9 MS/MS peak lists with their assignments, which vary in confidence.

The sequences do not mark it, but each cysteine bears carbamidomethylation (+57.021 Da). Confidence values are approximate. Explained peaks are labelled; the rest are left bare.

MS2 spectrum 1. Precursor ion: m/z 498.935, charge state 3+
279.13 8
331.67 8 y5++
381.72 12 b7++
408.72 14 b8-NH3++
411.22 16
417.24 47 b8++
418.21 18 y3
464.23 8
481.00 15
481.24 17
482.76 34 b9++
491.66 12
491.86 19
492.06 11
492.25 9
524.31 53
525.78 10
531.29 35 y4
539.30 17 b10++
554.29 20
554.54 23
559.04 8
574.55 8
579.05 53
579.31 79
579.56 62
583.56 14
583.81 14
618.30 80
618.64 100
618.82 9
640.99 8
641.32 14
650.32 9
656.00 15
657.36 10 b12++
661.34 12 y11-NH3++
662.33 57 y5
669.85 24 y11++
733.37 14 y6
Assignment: GVLHVQQAMLVHY
Probability: 99%
Theoretical neutral mass: 1493.7813 Da | Intensity explained: 30% | Bond coverage: 6 of 12 | Termini: one end was not made by the enzyme | Order taken from the database: G1-V2, L3-Q7, V11-H12

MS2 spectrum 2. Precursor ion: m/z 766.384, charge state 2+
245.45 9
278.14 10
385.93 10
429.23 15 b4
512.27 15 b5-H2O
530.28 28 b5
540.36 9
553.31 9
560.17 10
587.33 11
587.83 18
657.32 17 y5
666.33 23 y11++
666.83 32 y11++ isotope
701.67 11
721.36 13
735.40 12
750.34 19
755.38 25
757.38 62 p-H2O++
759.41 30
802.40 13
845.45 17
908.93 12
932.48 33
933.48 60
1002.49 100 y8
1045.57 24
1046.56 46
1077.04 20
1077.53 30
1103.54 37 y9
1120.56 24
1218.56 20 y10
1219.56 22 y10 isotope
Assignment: SLLDTPTFFFGMR
Probability: 90%
Theoretical neutral mass: 1530.7541 Da | Intensity explained: 44% | Bond coverage: 5 of 12 | Termini: one end was not made by the enzyme | Order taken from the database: S1-L2, P6-F8, F9-R13

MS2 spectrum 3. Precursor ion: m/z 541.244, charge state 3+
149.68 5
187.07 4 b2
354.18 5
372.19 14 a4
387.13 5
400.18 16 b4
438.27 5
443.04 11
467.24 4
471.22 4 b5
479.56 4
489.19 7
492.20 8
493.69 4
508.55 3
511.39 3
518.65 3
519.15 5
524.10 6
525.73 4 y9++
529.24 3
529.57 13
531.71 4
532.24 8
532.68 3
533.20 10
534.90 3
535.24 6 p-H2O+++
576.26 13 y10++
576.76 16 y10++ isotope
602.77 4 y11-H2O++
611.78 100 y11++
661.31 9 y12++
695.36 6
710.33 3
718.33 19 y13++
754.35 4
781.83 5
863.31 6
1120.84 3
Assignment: AN[Deamidated]NVATDANHSYTSR
Probability: 90%
Theoretical neutral mass: 1620.7128 Da | Intensity explained: 59% | Bond coverage: 5 of 14 | Order taken from the database: A1-N2, D7-R15

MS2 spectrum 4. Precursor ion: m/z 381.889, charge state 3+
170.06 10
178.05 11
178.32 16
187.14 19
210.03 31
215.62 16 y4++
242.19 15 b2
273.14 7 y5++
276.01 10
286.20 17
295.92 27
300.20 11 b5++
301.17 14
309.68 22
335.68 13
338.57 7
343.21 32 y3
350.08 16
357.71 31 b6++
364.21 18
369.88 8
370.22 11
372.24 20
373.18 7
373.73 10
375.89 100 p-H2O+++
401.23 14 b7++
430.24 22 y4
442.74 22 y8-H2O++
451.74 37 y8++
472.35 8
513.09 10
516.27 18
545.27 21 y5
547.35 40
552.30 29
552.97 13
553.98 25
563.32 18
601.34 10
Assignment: LKPLFDSPAR
Probability: 50%

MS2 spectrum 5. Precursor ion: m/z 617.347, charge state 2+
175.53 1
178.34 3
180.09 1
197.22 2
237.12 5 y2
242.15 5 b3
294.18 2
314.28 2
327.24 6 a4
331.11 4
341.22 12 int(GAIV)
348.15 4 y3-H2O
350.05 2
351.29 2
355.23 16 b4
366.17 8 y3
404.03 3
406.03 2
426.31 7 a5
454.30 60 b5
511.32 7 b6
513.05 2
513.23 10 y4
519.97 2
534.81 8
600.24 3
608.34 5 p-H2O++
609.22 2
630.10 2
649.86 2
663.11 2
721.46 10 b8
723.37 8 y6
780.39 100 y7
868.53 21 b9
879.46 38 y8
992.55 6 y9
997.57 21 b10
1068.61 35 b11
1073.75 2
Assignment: IGAIVGPLFEAF
Probability: 99%
Theoretical neutral mass: 1232.6805 Da | Intensity explained: 89% | Bond coverage: 8 of 11 | Termini: one end was not made by the enzyme | Order taken from the database: I1-A3, P7-L8

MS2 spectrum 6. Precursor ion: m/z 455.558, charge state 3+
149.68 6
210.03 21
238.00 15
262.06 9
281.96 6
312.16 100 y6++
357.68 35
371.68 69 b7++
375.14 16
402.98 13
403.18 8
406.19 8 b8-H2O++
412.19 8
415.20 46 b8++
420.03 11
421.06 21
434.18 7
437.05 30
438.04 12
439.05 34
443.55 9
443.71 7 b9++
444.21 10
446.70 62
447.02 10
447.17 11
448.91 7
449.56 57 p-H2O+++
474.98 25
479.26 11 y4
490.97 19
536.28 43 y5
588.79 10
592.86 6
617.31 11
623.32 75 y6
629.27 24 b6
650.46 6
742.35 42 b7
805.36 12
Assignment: GHVYN[Deamidated]GISGGQFK
Probability: 60%

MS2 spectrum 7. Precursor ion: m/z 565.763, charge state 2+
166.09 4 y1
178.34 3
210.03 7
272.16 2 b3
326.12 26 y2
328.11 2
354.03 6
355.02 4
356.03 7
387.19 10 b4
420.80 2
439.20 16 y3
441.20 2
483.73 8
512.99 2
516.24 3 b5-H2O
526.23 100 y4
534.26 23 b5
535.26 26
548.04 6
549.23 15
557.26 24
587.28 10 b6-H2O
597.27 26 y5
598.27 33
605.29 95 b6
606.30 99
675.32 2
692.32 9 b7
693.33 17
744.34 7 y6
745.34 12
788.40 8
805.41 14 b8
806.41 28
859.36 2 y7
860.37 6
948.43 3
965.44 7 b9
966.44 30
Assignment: SLADFASLCF
Probability: 99%
Theoretical neutral mass: 1129.5114 Da | Intensity explained: 50% | Bond coverage: 7 of 9 | Termini: one end was not made by the enzyme | Order taken from the database: S1-A3

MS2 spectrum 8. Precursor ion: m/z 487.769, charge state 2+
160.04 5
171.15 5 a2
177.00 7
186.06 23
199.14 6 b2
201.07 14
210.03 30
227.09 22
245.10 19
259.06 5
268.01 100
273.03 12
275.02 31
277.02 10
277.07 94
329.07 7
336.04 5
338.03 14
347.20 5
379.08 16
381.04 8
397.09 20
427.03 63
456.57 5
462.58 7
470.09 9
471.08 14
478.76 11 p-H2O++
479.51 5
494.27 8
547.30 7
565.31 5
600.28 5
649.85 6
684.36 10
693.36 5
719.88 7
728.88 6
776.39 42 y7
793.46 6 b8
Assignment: VVSLLHGSY
Probability: 40%

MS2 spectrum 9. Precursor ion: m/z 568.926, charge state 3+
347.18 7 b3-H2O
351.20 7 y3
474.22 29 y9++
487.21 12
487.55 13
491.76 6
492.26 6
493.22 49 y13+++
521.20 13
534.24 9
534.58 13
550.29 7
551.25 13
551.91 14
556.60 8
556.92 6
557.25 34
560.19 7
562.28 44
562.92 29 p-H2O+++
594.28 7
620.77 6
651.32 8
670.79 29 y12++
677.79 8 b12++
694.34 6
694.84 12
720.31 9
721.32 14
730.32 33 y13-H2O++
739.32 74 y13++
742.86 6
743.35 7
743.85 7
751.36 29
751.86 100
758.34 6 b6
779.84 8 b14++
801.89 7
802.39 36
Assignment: NIHTYEGGTHEDGFK
Probability: 80%

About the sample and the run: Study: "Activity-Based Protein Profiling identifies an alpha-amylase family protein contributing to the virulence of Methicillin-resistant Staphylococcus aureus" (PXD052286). The material is from Staphylococcus aureus. Conditions of this sample: strain: USA300 JE2; material: cells; medium: tryptic soy agar with 100 mM MgCl2; time: 24 h growth; extract: streptavidin enrichment of probe-labelled proteins. Proteolysis was carried out with trypsin. MS instrument: LTQ Orbitrap | fragmentation: CID.